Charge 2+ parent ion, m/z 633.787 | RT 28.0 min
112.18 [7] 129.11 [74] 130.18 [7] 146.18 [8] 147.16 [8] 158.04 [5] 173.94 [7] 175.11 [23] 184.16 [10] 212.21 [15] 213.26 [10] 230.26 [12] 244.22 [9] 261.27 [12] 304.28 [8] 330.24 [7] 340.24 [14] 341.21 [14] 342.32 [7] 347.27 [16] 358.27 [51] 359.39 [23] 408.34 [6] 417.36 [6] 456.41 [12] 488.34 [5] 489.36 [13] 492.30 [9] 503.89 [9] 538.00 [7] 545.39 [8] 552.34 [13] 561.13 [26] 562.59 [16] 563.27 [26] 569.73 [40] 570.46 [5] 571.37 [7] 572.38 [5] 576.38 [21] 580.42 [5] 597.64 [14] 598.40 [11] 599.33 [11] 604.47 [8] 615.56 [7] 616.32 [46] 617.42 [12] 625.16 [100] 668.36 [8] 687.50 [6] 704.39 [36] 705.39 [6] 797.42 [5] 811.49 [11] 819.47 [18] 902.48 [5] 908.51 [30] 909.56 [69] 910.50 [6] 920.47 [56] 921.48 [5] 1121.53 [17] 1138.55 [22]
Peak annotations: 175.11 -> y1, 304.28 -> y2, 489.36 -> y4, 576.38 -> y5, 704.39 -> y6, 819.47 -> y7, 920.47 -> y8, 1138.55 -> y9, 569.73 -> y9++, 347.27 -> b2, 563.27 -> b4, 687.50 -> y6-NH3, 902.48 -> y8-H2O, 1121.53 -> y9-NH3, 330.24 -> b2-NH3, 545.39 -> b4-H2O, 625.16 -> p-H2O++, 705.39 -> y6 isotope, 921.48 -> y8 isotope
Best candidate: KW[Dioxidation]TDQSGQER
Posterior probability: 0.90
Chemical formula: C51H79N17O21
Calculated mass: 1265.5636 Da
Bonds covered: 8 of 9
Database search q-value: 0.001
Precursor neutral mass: 1265.559 Da
Order not shown by the fragments: G7-Q8

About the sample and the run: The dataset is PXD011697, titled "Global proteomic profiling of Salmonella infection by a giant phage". Recorded for this sample: organism: Salmonella enterica serovar Typhimurium; material: cells; medium: M9CA medium with glucose. The proteins were cleaved with trypsin. Spectra from Orbitrap Fusion Lumos. Fragment tolerance: 0.5 m/z.